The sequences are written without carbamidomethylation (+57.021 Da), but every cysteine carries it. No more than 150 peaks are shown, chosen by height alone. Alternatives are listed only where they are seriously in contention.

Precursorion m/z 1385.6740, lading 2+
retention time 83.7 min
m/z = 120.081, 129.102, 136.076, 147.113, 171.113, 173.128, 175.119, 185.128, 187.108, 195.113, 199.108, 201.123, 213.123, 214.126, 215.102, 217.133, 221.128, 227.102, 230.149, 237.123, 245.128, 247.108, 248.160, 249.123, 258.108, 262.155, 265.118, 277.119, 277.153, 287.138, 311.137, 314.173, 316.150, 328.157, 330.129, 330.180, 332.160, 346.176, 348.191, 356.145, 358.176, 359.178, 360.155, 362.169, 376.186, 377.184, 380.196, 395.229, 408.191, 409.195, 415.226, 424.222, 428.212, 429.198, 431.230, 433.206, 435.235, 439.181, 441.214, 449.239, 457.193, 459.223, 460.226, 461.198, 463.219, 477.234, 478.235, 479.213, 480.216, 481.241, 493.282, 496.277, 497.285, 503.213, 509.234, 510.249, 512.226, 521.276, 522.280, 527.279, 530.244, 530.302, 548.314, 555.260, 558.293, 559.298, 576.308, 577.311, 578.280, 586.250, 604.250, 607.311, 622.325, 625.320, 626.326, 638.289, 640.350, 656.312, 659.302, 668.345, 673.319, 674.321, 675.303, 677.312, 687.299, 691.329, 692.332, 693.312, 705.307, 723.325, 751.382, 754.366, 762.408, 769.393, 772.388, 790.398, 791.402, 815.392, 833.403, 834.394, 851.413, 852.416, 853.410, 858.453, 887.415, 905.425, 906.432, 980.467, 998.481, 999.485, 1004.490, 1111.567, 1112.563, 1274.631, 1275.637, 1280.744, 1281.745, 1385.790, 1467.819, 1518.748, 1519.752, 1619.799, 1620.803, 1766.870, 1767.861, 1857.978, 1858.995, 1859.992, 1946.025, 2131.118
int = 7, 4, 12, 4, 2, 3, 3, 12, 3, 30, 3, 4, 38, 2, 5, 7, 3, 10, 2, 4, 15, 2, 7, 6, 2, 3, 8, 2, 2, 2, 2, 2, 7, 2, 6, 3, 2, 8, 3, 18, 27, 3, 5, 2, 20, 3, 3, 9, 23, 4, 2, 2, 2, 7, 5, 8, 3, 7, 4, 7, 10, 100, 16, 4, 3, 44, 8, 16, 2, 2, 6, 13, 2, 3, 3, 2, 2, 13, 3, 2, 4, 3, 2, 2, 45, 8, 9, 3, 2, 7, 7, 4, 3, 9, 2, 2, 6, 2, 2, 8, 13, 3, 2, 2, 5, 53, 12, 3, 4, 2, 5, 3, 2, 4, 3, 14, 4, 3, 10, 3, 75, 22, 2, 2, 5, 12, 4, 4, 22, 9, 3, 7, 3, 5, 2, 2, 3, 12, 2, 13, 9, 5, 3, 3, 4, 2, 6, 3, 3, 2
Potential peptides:
1) (+26)-VSYTVDVDVFTPFYLFPEETFTK (prob. 0.90)
PTMs: an acetaldehyde adduct on the N-terminus
Intensity explained: 84%
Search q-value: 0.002
Protein's organism: Treponema denticola
Observed mass: 2769.333 Da
Residues the ladder does not order: V1-S2, P12-F13
Fragment assignments:
120.081: imm. F
129.102: y1-H2O
136.076: imm. Y
147.113: y1
171.113: internal TP-CO
173.128: internal TV-CO
185.128: a2
187.108: internal VD-CO
195.113: b2-H2O
199.108: internal TP
201.123: internal TV
213.123: b2
214.126: b2+i
215.102: internal VD
217.133: internal PF-CO
221.128: internal FT-CO
227.102: internal PE
230.149: y2-H2O
237.123: internal YT-CO
245.128: internal PF
247.108: internal YT-H2O
248.160: y2
249.123: internal FT
265.118: internal YT
277.153: internal YL
311.137: internal FY
314.173: internal VDV
316.150: internal TVD
330.129: internal DVD
346.176: internal FTP
348.191: a3
356.145: internal PEE
358.176: b3-H2O
359.178: b3-H2O+i
362.169: internal DVF
376.186: b3
395.229: y3
408.191: internal PFY
409.195: internal PFY+i
424.222: internal FYL
429.198: internal VDVD
449.239: a4
457.193: internal PEET
459.223: b4-H2O
460.226: b4-H2O+i
463.219: internal DVFT
477.234: b4
478.235: b4+i
479.213: internal YTVD
480.216: internal YTVD+i
496.277: y4
503.213: internal FPEE
521.276: internal PFYL
522.280: internal PFYL+i
558.293: b5-H2O
559.298: b5-H2O+i
576.308: b5
577.311: b5+i
607.311: y5-H2O
625.320: y5
626.326: y5+i
668.345: internal PFYLF
673.319: b6-H2O
674.321: b6-H2O+i
691.329: b6
692.332: b6+i
705.307: internal PEETFT
754.366: y6
762.408: a7
772.388: b7-H2O
790.398: b7
791.402: b7+i
833.403: y7-H2O
834.394: y7-NH3
851.413: y7
852.416: y7+i
887.415: b8-H2O
905.425: b8
906.432: b8+i
980.467: y8-H2O
998.481: y8
999.485: y8+i
1004.490: b9
1111.567: y9
1112.563: y9+i
1274.631: y10
1275.637: y10+i
1518.748: y12
1519.752: y12+i
1619.799: y13
1620.803: y13+i
1766.870: y14
1767.861: y14+i

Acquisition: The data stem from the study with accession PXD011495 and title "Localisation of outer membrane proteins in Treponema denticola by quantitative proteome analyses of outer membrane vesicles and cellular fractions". The analysed material came from Treponema denticola ATCC 35405. Conditions of this sample: strain: ATCC 35405. Proteins were subjected to digestion with trypsin. The measurements were made on Q Exactive.